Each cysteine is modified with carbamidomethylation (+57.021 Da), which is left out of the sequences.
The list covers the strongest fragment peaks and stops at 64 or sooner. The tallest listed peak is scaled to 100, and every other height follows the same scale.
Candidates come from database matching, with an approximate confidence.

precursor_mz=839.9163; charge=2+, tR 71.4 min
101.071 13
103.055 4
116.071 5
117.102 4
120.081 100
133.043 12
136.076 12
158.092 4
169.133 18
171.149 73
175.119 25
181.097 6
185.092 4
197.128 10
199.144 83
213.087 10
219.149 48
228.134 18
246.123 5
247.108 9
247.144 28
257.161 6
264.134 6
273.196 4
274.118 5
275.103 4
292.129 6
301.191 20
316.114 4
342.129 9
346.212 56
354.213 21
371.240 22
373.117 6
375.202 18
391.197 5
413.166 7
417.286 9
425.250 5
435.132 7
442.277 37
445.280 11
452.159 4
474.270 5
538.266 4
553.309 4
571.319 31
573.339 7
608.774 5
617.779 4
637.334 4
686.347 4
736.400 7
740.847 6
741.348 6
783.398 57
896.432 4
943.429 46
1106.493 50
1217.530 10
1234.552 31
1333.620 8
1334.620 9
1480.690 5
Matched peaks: 101.071 Imm-Q, 120.081 Imm-F, 133.043 Imm-C(cam), 136.076 Imm-Y, 158.092 y1-NH3, 169.133 PV-CO internal, 171.149 a2, 175.119 y1, 185.092 PD-CO internal, 197.128 PV internal, 199.144 b2, 213.087 PD internal, 219.149 VF-CO internal, 228.134 VQ internal, 247.144 VF internal, 257.161 y2-NH3, 264.134 QY-CO internal, 292.129 QY internal, 316.114 DEA internal, 342.129 PDE internal, 346.212 b3, 354.213 y3-NH3, 371.240 y3, 373.117 CPD internal, 375.202 FVQ internal, 391.197 VQY internal, 413.166 PDEA internal, 417.286 a4, 425.250 y4-NH3, 442.277 y4, 445.280 b4, 452.159 QYC internal, 474.270 VFVQ internal, 538.266 FVQY internal, 553.309 y5-H2O, 571.319 y5, 573.339 b5, 608.774 y10-H2O 2+, 617.779 y10 2+, 686.347 y6, 736.400 b6, 740.847 y12 2+, 741.348 y12 2+ isotope, 783.398 y7, 896.432 b7, 943.429 y8, 1106.493 y9, 1217.530 y10-NH3, 1234.552 y10, 1333.620 y11, 1334.620 y11 isotope, 1480.690 y12
Assignment: VVFVQYCPDEAPVR
Posterior probability: 0.99
Molecular formula: C76H115N19O22S; Calculated mass: 1677.8185 Da; Mass error: -0.3 ppm; Explained intensity: 93%; Bond coverage: 11 of 13; From protein: Bm14711 (bma-unc-60, A0A0J9XNC8); Species: Brugia malayi; Measured neutral mass: 1677.818 Da

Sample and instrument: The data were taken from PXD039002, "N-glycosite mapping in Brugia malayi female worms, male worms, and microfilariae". Sample species: Brugia malayi. Sample details: material: microfilariae; time: microfilariae; treatment: PNGase F deglycosylation in 18O water; extract: total tryptic peptides (no enrichment). The protein sample was treated with trypsin for digestion. Spectra were recorded on Q Exactive using HCD fragmentation.